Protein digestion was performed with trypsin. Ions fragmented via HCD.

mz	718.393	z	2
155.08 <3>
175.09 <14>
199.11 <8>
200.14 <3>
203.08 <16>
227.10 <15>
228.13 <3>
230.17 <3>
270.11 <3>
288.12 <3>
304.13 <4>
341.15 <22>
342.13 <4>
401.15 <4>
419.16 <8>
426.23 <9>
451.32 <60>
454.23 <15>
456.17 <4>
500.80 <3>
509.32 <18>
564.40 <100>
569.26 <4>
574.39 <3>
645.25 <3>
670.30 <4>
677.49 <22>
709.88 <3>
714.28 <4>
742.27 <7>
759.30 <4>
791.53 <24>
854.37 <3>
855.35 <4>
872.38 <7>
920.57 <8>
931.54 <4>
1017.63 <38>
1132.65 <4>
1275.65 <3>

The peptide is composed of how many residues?
The peptide is 10 residues long.

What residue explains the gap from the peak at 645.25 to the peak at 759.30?
For a gap of 114.05, the match is asparagine (N), with residue mass 114.04.

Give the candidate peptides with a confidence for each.
MATDPENIIK(tmtpro)
Match probability: 99%

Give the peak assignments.
| m/z | ion |
|---|---|
| 451.32 | y1 |
| 564.40 | y2 |
| 677.49 | y3 |
| 791.53 | y4 |
| 920.57 | y5 |
| 1017.63 | y6 |
| 509.32 | y6(2+) |
| 1132.65 | y7 |
| 203.08 | b2 |
| 304.13 | b3 |
| 419.16 | b4 |
| 645.25 | b6 |
| 759.30 | b7 |
| 872.38 | b8 |
| 500.80 | y6-17(2+) |
| 401.15 | b4-18 |
| 742.27 | b7-17 |
| 854.37 | b8-18 |
| 855.35 | b8-17 |
| 175.09 | a2 |
| 709.88 | p-17(2+) |
| 199.11 | internal-PE-28 |
| 200.14 | internal-NI-28 |
| 227.10 | internal-PE |
| 228.13 | internal-NI |
| 270.11 | internal-ATD-18 |
| 288.12 | internal-ATD |
| 341.15 | internal-PEN |
| 342.13 | internal-DPE |
| 454.23 | internal-PENI |
| 456.17 | internal-DPEN |

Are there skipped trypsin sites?
None present.

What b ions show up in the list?
b2, b3, b4, b6, b7 and b8.

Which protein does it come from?
Synaptophysin (Syp, Q62277), residues 170 to 179.